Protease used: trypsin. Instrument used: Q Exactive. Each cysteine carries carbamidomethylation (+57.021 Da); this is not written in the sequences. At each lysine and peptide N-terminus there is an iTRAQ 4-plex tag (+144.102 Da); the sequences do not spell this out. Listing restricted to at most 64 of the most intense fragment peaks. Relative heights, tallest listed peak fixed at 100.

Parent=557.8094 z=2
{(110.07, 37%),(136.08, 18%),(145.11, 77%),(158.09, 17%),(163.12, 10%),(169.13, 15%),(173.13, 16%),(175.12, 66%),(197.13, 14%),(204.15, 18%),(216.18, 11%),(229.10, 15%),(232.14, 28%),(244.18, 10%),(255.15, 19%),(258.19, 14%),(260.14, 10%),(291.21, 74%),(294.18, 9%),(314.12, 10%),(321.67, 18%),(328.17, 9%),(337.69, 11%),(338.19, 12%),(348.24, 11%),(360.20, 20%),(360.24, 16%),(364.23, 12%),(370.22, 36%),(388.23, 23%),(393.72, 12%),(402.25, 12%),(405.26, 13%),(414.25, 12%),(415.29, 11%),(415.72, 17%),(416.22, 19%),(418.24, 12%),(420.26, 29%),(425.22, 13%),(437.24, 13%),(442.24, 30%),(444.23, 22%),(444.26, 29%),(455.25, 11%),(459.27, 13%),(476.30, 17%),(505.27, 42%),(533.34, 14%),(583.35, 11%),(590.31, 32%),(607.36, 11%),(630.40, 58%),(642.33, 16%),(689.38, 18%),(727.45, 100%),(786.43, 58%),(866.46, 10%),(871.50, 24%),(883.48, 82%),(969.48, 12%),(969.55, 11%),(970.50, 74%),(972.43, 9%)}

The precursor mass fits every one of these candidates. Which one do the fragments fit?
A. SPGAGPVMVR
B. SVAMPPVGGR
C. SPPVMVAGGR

C.

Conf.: very high
Peak labels:
145.11  tag ion
158.09  y1-NH3
175.12  y1
204.15  a1
232.14  b1
294.18  internal PPV
328.17  internal PVM
360.20  y4
393.72  y8^2+
425.22  internal PPVM
442.24  y9^2+
459.27  y5
590.31  y6
689.38  y7
786.43  y8
866.46  y9-NH3
883.48  b8